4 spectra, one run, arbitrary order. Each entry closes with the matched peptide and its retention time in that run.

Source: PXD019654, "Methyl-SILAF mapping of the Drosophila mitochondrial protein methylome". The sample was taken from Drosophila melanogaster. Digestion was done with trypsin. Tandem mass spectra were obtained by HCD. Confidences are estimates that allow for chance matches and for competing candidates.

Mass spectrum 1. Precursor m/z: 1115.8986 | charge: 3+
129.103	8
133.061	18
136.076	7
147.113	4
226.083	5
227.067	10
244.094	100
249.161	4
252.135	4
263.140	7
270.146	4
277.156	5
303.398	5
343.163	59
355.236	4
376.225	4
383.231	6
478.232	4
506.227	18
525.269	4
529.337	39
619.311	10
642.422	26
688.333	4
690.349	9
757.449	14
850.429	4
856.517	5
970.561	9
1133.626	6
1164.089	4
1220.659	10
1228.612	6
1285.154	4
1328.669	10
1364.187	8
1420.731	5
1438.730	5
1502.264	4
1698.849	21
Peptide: DQVYLASLETLDNGKPYSMSYNVDLPTAIK - secure
Fragment ions: 129.103 is y(1)-H2O, 136.076 is imm. Y, 147.113 is y(1), 226.083 is b(2)-H2O, 227.067 is b(2)-NH3, 244.094 is b(2), 249.161 is int. YL-CO, 252.135 is int. PTA-H2O, 263.140 is int. VY, 270.146 is int. PTA, 277.156 is int. YL, 343.163 is b(3), 376.225 is int. VYL, 383.231 is int. LPTA, 478.232 is a(4), 506.227 is b(4), 529.337 is y(5), 619.311 is b(5), 642.422 is y(6), 690.349 is b(6), 757.449 is y(7), 856.517 is y(8), 970.561 is y(9), 1133.626 is y(10), 1164.089 is y(21)++, 1220.659 is y(11), 1228.612 is y(22)++, 1285.154 is y(23)++, 1328.669 is y(24)++, 1364.187 is y(25)++, 1420.731 is y(26)++, 1438.730 is y(13), 1502.264 is y(27)++, 1698.849 is y(15)
Elution time: 135.1 minutes

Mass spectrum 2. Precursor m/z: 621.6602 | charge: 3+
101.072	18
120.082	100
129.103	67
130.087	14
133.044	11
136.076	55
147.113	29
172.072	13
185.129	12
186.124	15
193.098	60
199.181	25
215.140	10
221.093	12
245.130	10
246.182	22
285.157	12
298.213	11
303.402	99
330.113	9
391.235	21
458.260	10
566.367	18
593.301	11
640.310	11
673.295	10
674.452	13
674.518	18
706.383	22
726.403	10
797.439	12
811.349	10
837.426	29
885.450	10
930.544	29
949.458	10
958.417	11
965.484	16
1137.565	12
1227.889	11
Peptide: AGKPVIC[Carbamidomethyl]ATQMLESMVK - secure
Fragment ions: 101.072 is a(2), 129.103 is y(1)-H2O, 130.087 is y(1)-NH3, 133.044 is imm. C(cam), 147.113 is y(1), 246.182 is y(2), 566.367 is b(6), 593.301 is y(5), 706.383 is y(6), 726.403 is b(7), 797.439 is b(8), 837.426 is y(7), 965.484 is y(8), 1137.565 is y(10)
Elution time: 130.3 minutes

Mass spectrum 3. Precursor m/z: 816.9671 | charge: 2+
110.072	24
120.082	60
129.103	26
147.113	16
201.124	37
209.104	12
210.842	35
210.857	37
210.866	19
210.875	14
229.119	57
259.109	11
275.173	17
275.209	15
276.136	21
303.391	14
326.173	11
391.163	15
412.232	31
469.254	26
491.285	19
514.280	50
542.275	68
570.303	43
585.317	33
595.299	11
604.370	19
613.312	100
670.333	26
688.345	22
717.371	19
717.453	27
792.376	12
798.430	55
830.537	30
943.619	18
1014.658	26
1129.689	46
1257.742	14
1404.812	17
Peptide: VEFQDALLLLSEKK - secure
Fragment ions: 120.082 is imm. F, 129.103 is y(1)-H2O, 147.113 is y(1), 201.124 is a(2), 229.119 is b(2), 275.209 is y(2), 391.163 is int. FQD, 491.285 is y(4), 604.370 is y(5), 717.453 is y(6), 830.537 is y(7), 943.619 is y(8), 1014.658 is y(9), 1129.689 is y(10), 1257.742 is y(11), 1404.812 is y(12)
Elution time: 131.3 minutes

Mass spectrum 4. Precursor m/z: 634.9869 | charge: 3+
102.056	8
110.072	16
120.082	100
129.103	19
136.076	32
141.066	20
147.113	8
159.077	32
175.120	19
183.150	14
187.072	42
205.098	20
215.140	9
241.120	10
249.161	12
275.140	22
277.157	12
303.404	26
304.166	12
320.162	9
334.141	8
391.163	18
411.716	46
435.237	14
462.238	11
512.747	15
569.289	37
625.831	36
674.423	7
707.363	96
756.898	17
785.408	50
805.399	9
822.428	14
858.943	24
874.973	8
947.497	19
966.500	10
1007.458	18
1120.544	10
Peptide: GEFGVYLISDGSSRPYR - secure
Fragment ions: 102.056 is imm. E, 120.082 is imm. F, 136.076 is imm. Y, 159.077 is a(2), 175.120 is y(1), 187.072 is b(2), 205.098 is int. FG, 249.161 is int. YL-CO, 277.157 is int. YL, 304.166 is int. FGV, 320.162 is int. GVY, 334.141 is b(3), 391.163 is b(4), 411.716 is y(7)++, 435.237 is y(3), 512.747 is y(9)++, 569.289 is y(10)++, 625.831 is y(11)++, 707.363 is y(12)++, 756.898 is y(13)++, 785.408 is y(14)++, 805.399 is y(7)-NH3, 822.428 is y(7), 858.943 is y(15)++, 966.500 is b(9), 1007.458 is y(9)-NH3, 1120.544 is b(11)-H2O
Elution time: 108.1 minutes